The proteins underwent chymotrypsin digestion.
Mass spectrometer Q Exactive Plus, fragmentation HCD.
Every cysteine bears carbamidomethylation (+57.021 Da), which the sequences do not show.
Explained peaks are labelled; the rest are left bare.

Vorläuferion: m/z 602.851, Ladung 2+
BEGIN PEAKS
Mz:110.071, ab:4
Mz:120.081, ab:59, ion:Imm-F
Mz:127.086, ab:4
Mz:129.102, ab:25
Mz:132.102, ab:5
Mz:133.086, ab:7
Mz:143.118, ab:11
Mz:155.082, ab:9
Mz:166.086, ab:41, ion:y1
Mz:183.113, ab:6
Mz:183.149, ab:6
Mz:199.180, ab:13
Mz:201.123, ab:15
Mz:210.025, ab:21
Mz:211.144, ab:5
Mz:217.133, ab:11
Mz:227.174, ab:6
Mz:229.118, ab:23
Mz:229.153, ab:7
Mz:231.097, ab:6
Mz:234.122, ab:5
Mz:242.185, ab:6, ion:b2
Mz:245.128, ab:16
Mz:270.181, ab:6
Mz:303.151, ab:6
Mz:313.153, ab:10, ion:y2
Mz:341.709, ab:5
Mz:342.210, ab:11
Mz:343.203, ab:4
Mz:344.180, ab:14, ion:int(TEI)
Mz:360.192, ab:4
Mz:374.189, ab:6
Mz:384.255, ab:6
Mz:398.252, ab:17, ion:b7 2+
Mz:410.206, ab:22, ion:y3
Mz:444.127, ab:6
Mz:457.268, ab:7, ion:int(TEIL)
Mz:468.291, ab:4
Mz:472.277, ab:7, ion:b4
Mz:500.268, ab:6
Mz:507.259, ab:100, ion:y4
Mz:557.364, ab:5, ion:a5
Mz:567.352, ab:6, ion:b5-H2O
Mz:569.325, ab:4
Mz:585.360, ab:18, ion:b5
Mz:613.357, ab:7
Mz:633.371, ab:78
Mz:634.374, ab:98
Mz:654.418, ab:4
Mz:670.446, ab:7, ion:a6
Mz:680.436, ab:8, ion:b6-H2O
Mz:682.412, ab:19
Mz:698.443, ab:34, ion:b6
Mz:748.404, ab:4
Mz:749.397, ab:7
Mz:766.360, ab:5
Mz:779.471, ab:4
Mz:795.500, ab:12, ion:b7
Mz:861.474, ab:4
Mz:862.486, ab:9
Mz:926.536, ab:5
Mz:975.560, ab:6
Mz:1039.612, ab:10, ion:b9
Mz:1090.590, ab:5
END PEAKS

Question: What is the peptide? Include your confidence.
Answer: IKTEILPPFF, 99%